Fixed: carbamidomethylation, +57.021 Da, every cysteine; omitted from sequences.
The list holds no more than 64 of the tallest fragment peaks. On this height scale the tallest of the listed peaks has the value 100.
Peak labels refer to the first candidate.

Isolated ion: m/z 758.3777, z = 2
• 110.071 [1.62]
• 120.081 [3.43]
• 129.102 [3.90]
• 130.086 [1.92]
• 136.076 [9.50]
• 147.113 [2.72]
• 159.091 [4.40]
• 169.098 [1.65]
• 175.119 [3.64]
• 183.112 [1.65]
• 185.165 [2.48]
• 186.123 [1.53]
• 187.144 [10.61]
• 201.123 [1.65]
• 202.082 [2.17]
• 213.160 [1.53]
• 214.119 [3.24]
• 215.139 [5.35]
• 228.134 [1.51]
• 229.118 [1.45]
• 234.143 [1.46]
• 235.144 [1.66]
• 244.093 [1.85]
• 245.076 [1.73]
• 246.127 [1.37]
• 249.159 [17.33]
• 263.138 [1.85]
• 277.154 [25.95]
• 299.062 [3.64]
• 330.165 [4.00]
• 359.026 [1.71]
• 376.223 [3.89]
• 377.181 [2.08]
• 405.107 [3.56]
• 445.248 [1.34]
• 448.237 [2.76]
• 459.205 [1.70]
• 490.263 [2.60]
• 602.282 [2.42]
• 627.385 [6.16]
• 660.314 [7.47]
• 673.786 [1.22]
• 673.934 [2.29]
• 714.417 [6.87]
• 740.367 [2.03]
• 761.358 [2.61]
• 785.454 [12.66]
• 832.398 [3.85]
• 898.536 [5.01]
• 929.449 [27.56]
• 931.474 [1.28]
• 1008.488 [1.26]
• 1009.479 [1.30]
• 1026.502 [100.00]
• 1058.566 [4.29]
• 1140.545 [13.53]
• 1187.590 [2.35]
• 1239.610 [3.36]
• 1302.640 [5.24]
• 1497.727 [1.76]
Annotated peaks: {"y(1)": 175.119, "y(3)": 448.237, "y(5)": 660.314, "y(6)": 761.358, "y(7)": 832.398, "y(8)": 929.449, "y(9)": 1026.502, "y(10)": 1140.545, "y(11)": 1239.610, "b(2)": 277.154, "b(3)": 376.223, "b(4)": 490.263, "y(9)-H2O": 1008.488, "y(9)-NH3": 1009.479, "a(2)": 249.159, "internal-PA": 169.098, "internal-VN-CO": 186.123, "internal-VN": 214.119, "internal-YV-CO": 235.144, "internal-YV": 263.138, "internal-YVN": 377.181, "imm(Y)": 136.076}
Match: IYVNPPATPDCLR
Confidence: fairly high, 90%
Other contenders: -
Elemental formula: C67H106N18O20S
Monoisotopic mass: 1514.7551 Da
Precursor mass error: -9.4 ppm
Precursor neutral mass: 1514.741 Da

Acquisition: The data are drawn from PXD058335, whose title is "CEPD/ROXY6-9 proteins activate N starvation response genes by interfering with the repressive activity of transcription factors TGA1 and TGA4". Organism of origin: Arabidopsis thaliana. Proximity labeling (TurboID) was used to identify proteins near the glutaredoxin-like protein ROXY9/CEPD in Arabidopsis roots, to understand how CEPDs activate nitrogen starvation response genes through TGA1/TGA4 transcription factors. Roots from UBQ10:HA2-TurboID-ROXY9 lines (cepd quadruple mutant background) and a UBQ10:HA2-TurboID control line, grown under full-nutrition or full-to-low nitrogen transfer regimes, were biotin-labeled in 4 independent experiments. Digestion protease: trypsin. Instrument: Q Exactive HF. Fragment m/z values are singly charged equivalents where a charge could be assigned, and as recorded otherwise.